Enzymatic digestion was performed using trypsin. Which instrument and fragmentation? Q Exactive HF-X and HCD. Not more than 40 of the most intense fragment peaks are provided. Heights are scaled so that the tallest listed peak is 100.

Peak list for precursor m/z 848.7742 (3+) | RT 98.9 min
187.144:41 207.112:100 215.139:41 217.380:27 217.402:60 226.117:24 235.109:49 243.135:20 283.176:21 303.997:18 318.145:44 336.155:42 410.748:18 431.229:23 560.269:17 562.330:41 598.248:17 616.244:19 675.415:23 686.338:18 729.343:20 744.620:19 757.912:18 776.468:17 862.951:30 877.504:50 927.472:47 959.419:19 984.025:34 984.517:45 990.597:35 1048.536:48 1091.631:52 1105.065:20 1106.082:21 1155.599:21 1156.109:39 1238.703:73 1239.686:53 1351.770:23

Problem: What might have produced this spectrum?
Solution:
1) SFTLELEEDEIFTLTTLTTGRK | 99%

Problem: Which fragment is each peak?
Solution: 207.11 is a2 | 1238.70 is y11 | 1091.63 is y10 | 877.50 is y8 | 235.11 is b2 | 1048.54 is y18 2+ | 927.47 is y16 2+ | 318.15 is b3-H2O | 336.16 is b3 | 562.33 is y5 | 187.14 is internal-TL-CO | 215.14 is internal-TL | 1156.11 is y20 2+ 13C | 990.60 is y9 | 984.03 is y17 2+ | 862.95 is y15 2+ | 1351.77 is y12 | 431.23 is b4-H2O | 675.42 is y6 | 1155.60 is y20 2+ | 1105.07 is y19 2+ | 243.14 is internal-LE | 776.47 is y7 | 560.27 is b5-H2O

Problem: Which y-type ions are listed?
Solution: y5, y6, y7, y8, y9, y10, y11, y12, y15, y16, y17, y18, y19 and y20.

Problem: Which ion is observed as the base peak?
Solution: The ion at m/z 207.112 is a2, corresponding to the first 2 residues (SF), charge 1+, minus CO.